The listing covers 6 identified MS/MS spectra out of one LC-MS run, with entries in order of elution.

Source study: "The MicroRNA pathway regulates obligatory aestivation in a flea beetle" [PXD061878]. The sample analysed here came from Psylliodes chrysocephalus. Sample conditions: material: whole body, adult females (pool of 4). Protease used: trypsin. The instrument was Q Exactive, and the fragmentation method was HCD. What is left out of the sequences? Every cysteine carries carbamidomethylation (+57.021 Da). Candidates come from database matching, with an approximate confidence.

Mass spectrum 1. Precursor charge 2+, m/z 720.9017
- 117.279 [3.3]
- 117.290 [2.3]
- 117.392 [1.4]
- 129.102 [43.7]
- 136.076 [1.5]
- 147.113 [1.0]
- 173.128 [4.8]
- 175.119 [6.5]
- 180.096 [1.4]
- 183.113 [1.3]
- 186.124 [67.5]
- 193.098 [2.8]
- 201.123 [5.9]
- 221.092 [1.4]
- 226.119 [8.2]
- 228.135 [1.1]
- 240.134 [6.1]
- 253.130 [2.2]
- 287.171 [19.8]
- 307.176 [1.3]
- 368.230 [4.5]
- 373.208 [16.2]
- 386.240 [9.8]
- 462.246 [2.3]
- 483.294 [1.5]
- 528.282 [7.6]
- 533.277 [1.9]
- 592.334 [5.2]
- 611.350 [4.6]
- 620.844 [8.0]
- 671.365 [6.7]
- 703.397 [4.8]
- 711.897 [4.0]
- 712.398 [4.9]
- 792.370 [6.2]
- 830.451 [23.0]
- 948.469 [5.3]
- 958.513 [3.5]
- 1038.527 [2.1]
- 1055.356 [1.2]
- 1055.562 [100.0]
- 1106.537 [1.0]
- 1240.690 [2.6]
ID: VTGKPQPTVAWTR
Estimated probability: 0.99
Other candidates: none in contention
Precursor error: +0.2 ppm; Explained intensity: 76%; Source protein: Titin (PSYICH_LOCUS13344, A0A9P0D1M7); Position in protein: 84-96; Observed mass: 1439.789 Da
Ion assignments: a2+ = 173.128, y1+ = 175.119, b2-H2O+ = 183.113, internal-GK = 186.124, b2+ = 201.123, internal-PQ = 226.119, b3-H2O+ = 240.134, internal-TGK = 287.171, b4-H2O+ = 368.230, b4+ = 386.240, y3+ = 462.246, b5+ = 483.294, y9++ = 528.282, y4+ = 533.277, y10++ = 592.334, b6+ = 611.350, y11++ = 620.844, y12++ = 671.365, precursor-H2O++ = 711.897, precursor-H2O++ 13C = 712.398, y7+ = 830.451, y8+ = 958.513, y9-NH3+ = 1038.527, y9+ = 1055.562, y11+ = 1240.690

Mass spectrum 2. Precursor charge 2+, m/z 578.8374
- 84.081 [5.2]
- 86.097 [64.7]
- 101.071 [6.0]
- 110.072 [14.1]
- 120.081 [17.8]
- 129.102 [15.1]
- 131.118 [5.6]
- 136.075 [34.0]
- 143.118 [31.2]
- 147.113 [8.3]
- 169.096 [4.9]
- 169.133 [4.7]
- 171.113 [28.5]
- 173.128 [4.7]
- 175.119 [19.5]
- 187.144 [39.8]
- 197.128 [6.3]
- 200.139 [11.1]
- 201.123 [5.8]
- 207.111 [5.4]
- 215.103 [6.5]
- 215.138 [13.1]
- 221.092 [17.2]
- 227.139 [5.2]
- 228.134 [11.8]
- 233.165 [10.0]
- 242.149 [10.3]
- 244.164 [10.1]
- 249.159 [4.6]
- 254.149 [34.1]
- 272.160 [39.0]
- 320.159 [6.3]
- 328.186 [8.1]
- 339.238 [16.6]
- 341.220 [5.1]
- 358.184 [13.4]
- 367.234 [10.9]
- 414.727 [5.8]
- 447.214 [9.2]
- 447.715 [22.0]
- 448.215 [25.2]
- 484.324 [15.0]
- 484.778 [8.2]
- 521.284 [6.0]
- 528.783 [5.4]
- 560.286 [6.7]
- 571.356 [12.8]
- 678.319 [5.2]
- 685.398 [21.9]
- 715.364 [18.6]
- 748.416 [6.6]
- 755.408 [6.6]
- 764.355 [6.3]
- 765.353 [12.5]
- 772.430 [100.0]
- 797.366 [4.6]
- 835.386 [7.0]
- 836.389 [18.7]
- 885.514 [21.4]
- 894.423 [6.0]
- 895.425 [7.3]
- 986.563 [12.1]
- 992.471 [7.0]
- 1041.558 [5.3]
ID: GLTISNSPVIR
Estimated probability: 0.99
Other candidates: none in contention
Precursor error: -0.8 ppm; Explained intensity: 54%; Source protein: Ubiquitin carboxyl-terminal hydrolase (PSYICH_LOCUS2372, A0A9P0CF93); Position in protein: 127-137; Observed mass: 1155.660 Da
Ion assignments: immonium L/I = 86.097, a2+ = 143.118, internal-PV-CO = 169.133, b2+ = 171.113, internal-IS-CO = 173.128, y1+ = 175.119, internal-LT-CO = 187.144, internal-PV = 197.128, internal-IS = 201.123, internal-LT = 215.138, a3+ = 244.164, b3-H2O+ = 254.149, b3+ = 272.160, b4-H2O+ = 367.234, y4+ = 484.324, y9-H2O++ = 484.778, y5+ = 571.356, y6+ = 685.398, y7-NH3+ = 755.408, y7+ = 772.430, y8+ = 885.514, y9+ = 986.563

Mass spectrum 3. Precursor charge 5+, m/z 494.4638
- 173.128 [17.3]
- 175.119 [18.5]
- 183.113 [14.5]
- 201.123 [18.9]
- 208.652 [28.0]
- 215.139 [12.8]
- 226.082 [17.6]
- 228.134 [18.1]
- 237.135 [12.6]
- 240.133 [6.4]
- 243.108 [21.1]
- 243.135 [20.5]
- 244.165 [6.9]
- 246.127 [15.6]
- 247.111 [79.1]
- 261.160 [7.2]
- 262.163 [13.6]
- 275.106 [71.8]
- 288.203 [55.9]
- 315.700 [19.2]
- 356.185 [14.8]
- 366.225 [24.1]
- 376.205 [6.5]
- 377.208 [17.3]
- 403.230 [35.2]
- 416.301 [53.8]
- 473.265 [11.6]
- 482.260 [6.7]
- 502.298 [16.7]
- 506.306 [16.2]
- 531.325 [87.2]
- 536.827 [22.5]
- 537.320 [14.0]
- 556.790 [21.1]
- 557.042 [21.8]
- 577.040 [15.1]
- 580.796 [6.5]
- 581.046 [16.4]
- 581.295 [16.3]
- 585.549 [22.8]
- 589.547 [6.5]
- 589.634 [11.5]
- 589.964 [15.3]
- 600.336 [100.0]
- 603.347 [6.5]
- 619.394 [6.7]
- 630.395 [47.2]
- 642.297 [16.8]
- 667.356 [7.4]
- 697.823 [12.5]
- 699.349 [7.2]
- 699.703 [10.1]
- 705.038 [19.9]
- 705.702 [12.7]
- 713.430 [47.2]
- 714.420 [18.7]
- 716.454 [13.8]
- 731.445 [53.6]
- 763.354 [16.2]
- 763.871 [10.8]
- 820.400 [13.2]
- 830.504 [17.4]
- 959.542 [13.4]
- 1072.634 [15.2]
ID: INQNDADKFNHVLEVTVDLRK
Estimated probability: 0.90
Other candidates: none in contention
Precursor error: +0.3 ppm; Explained intensity: 34%; Source protein: Apolipophorin (PSYICH_LOCUS3168, A0A9P0CET2); Position in protein: 2066-2086; Observed mass: 2467.283 Da
Ion assignments: y3++ = 208.652, b2+ = 228.134, y5++ = 315.700, y6++ = 366.225, y3+ = 416.301, y4+ = 531.325, y9++ = 536.827, y5+ = 630.395, y18+++ = 705.038, y6-H2O+ = 713.430, y6-NH3+ = 714.420, y6+ = 731.445, y7+ = 830.504, y8+ = 959.542, y9+ = 1072.634

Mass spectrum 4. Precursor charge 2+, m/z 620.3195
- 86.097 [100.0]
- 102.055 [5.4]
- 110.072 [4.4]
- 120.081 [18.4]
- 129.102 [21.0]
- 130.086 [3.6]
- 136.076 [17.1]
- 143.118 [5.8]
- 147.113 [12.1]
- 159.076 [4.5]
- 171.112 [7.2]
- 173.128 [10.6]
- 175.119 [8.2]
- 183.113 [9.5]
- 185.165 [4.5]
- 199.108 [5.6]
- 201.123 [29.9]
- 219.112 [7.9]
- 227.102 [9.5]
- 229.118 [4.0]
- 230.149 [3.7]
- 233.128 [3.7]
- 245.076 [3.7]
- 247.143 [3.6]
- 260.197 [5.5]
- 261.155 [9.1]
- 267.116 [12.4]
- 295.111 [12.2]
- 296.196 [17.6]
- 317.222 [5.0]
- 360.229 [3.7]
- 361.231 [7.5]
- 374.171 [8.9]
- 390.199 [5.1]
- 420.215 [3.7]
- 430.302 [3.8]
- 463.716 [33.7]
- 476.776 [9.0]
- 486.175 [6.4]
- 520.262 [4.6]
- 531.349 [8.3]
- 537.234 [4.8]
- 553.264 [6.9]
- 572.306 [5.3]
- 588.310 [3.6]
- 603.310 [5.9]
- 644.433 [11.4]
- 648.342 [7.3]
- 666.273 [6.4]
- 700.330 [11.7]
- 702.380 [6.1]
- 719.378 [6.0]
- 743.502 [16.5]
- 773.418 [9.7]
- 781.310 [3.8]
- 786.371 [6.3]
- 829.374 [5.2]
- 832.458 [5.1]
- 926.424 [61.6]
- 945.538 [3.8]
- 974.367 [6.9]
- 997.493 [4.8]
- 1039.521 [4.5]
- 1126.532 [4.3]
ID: ISIPEFYENK
Estimated probability: 0.99
Other candidates: none in contention
Precursor error: +5.0 ppm; Explained intensity: 63%; Source protein: Fatty acyl-CoA reductase (PSYICH_LOCUS14378, A0A9P0D8W1); Position in protein: 9-18; Observed mass: 1238.624 Da
Ion assignments: immonium L/I = 86.097, immonium E = 102.055, immonium F = 120.081, y1-H2O+ = 129.102, y1-NH3+ = 130.086, immonium Y = 136.076, y1+ = 147.113, a2+ = 173.128, b2-H2O+ = 183.113, internal-PE-CO = 199.108, b2+ = 201.123, internal-PE = 227.102, y2+ = 261.155, b3-H2O+ = 296.196, internal-PEF = 374.171, y3+ = 390.199, y7++ = 463.716, y8++ = 520.262, internal-PEFY = 537.234, y4+ = 553.264, internal-PEFYE = 666.273, y5+ = 700.330, y6+ = 829.374, y7+ = 926.424, y9+ = 1126.532

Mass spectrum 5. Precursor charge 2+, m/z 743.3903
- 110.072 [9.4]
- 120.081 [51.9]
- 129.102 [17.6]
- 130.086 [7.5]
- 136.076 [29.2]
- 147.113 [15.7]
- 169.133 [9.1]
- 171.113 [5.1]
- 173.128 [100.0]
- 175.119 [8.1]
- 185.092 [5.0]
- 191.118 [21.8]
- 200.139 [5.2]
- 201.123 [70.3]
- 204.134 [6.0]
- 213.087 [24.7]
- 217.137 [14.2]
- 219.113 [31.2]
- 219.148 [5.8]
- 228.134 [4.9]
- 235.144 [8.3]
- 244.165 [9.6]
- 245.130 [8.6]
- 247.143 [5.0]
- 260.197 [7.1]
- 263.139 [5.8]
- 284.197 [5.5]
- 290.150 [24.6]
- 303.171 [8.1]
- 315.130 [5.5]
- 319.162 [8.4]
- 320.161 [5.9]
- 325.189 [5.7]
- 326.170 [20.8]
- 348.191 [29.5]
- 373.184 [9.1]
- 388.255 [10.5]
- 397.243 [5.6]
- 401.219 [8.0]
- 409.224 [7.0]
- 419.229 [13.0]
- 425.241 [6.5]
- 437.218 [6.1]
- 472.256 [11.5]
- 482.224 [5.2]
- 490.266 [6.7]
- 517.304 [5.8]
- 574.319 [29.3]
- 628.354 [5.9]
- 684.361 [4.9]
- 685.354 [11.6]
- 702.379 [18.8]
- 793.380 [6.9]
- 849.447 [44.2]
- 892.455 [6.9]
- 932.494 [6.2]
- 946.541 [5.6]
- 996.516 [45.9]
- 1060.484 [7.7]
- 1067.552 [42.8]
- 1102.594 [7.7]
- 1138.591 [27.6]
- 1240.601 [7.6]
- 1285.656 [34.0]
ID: TVFAAFFQGEQLK
Estimated probability: 0.99
Other candidates: none in contention
Precursor error: -0.2 ppm; Explained intensity: 70%; Source protein: V-type proton ATPase subunit a (PSYICH_LOCUS10200, A0A9P0GHN4); Position in protein: 220-232; Observed mass: 1484.766 Da
Ion assignments: immonium F = 120.081, y1-H2O+ = 129.102, y1-NH3+ = 130.086, y1+ = 147.113, a2+ = 173.128, internal-FA-CO = 191.118, b2+ = 201.123, internal-FA = 219.113, internal-VF-CO = 219.148, internal-VF = 247.143, y2+ = 260.197, internal-FAA = 290.150, internal-QGE = 315.130, b3+ = 348.191, y3+ = 388.255, b4-H2O+ = 401.219, b4+ = 419.229, internal-FAAF = 437.218, b5-H2O+ = 472.256, b5+ = 490.266, y5+ = 574.319, y6-H2O+ = 684.361, y6-NH3+ = 685.354, y6+ = 702.379, y7+ = 849.447, y8+ = 996.516, y9+ = 1067.552, y10+ = 1138.591, y11+ = 1285.656

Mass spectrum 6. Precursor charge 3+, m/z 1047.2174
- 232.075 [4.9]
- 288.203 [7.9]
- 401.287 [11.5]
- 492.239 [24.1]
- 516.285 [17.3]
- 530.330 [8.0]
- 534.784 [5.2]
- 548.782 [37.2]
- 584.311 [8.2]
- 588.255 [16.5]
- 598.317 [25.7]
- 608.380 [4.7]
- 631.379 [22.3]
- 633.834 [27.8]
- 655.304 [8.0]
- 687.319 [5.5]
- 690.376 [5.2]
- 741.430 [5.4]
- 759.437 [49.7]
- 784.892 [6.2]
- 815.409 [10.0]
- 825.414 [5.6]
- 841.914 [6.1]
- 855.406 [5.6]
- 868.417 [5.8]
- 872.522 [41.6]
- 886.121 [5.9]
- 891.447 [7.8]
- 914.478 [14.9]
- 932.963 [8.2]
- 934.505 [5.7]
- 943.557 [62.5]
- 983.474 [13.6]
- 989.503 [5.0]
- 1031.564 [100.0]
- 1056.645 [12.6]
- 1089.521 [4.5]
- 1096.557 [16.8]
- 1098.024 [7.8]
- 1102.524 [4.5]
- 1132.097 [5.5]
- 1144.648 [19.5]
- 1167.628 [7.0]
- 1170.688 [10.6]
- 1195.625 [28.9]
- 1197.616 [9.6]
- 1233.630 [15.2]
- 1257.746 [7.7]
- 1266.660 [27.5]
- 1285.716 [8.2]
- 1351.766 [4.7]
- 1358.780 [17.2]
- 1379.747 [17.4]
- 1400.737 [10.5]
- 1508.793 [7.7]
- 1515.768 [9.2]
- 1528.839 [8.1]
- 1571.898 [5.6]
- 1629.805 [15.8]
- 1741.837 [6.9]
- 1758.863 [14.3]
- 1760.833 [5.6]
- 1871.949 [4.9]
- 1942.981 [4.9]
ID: VKPSTGCLAPGESANVNVTLLPGFQLGGLSR
Estimated probability: 0.90
Other candidates: none in contention
Precursor error: -6.1 ppm; Explained intensity: 24%; Source protein: Motile sperm domain-containing protein 2 (PSYICH_LOCUS6164, A0A9P0CT26); Position in protein: 340-370; Observed mass: 3138.630 Da
Ion assignments: y10++ = 516.285, b11++ = 534.784, b16++ = 784.892, b17++ = 841.914, b18++ = 891.447, b9+ = 914.478, b19-H2O++ = 932.963, y9+ = 934.505, b20-H2O++ = 989.503, y10+ = 1031.564, b23++ = 1132.097, y11+ = 1144.648, y13+ = 1358.780, y15+ = 1571.898